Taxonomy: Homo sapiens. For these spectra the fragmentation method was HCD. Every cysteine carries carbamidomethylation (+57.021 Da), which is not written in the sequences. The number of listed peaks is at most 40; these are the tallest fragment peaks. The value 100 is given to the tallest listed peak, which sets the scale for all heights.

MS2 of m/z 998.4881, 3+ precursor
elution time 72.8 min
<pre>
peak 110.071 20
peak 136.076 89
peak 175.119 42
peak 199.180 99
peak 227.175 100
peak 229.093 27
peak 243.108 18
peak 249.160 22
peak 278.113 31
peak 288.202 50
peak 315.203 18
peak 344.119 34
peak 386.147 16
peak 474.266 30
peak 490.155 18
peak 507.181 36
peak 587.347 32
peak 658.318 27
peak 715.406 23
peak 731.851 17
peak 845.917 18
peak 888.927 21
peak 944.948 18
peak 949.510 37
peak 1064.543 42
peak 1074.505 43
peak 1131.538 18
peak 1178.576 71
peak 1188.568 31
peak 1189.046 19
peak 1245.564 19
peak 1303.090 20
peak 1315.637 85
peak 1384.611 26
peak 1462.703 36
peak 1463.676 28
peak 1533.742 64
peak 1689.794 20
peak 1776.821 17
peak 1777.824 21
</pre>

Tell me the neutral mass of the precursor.
2992.442 Da. Working: subtract the proton mass 1.00728 from the m/z, then multiply by 3.

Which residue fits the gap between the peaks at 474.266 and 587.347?
gap=113.081; residue=leucine or isoleucine (L/I); residue mass=113.084

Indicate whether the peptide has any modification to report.
None to report.

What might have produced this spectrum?
ILYNNDINQESGVAFHNDSFQLGELR (confidence 0.99)

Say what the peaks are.
* 175.119 = y(1)
* 288.202 = y(2)
* 474.266 = y(4)
* 587.347 = y(5)
* 715.406 = y(6)
* 949.510 = y(8)
* 1064.543 = y(9)
* 1178.576 = y(10)
* 1315.637 = y(11)
* 658.318 = y(11)++
* 1462.703 = y(12)
* 731.851 = y(12)++
* 1533.742 = y(13)
* 888.927 = y(16)++
* 1074.505 = y(19)++
* 1188.568 = y(21)++
* 227.175 = b(2)
* 944.948 = y(17)-NH3++
* 199.180 = a(2)
* 229.093 = internal-NN
* 243.108 = internal-NQ
* 278.113 = internal-YN
* 344.119 = internal-NND
* 507.181 = internal-YNND
* 110.071 = immonium H
* 136.076 = immonium Y

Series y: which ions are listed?
y1, y2, y4, y5, y6, y8, y9, y10, y11, y12, y13, y16, y19 and y21.

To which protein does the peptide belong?
Intermembrane lipid transfer protein VPS13C (VPS13C, Q709C8), residues 1948 to 1973.

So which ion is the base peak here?
Ion: b(2). m/z: 227.175. Corresponds to the first 2 residues (IL), charge 1+.